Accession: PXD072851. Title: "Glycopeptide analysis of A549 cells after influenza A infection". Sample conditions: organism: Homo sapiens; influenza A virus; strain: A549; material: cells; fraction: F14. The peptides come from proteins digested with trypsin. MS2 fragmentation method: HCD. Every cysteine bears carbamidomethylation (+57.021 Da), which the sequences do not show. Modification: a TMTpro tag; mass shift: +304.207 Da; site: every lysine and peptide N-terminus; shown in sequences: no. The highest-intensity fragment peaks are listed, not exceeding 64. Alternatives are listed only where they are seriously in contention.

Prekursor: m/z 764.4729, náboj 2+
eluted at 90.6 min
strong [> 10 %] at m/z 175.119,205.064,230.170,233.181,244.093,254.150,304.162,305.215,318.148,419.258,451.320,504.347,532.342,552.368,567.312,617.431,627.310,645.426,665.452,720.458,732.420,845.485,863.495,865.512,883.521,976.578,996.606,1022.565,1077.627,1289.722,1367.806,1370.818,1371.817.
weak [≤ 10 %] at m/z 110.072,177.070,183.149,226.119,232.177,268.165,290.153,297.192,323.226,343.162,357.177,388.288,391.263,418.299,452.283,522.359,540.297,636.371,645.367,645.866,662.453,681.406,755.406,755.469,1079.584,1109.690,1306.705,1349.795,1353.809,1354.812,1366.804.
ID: NLLW[+31.9898]ITK [30%]; else NLLW[+31.9898]LTK [30%]; else NLIW[+31.9898]LTK [30%]
I/L variants: identical fragment masses.
Peak annotations (best match):
| m/z | ion |
|---|---|
| 305.215 | cleaved tag |
| 391.263 | a1 |
| 419.258 | b1 |
| 451.320 | y1 |
| 504.347 | a2 |
| 532.342 | b2 |
| 552.368 | y2 |
| 617.431 | a3 |
| 645.426 | b3 |
| 665.452 | y3 |
| 755.469 | p-H2O++ |
| 845.485 | b4-H2O |
| 863.495 | b4 |
| 865.512 | y4-H2O |
| 883.521 | y4 |
| 976.578 | b5 |
| 996.606 | y5 |
| 1077.627 | b6 |
| 1109.690 | y6 |